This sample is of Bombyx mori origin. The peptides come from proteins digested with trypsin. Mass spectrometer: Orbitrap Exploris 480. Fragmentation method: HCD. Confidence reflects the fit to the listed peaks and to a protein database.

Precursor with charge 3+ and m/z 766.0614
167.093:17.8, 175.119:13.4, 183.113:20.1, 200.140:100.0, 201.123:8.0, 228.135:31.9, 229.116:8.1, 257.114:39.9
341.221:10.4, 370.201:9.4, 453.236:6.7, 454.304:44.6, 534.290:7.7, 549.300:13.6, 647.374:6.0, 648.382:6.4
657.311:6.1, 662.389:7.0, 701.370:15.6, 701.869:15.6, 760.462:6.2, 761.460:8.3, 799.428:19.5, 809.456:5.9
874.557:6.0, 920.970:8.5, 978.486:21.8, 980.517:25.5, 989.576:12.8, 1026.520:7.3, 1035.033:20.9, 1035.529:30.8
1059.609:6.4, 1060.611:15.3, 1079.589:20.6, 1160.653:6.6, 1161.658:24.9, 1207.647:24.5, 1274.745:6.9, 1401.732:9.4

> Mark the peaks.
175.119 y1 +R; 549.300 y5; 662.389 y6 +I; 809.456 y7 +F; 980.517 y9 +GN; 1079.589 y10 +V; 1207.647 y11 +Q; 1401.732 y12 +H[+57.0215]; 701.370 y12^2; 799.428 y14^2 +PV; 920.970 y16^2 +NE; 978.486 y17^2 +D; 1035.033 y18^2 +L; 228.135 b2 +NL; 341.221 b3 +L; 1026.520 y18-17^2; 200.140 a2; 183.113 int. IS-18; 201.123 int. IS; 701.869 y12^2 13C; 1035.529 y18^2 13C

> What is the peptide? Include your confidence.
NLLDNEPVH[+57.0215]QVGNFISSSLR
ID confidence: probable

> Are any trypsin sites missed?
None.

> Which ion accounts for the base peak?
The peak at m/z 200.140 is assigned to a2, which represents the first 2 residues (NL), charge 1+, minus CO.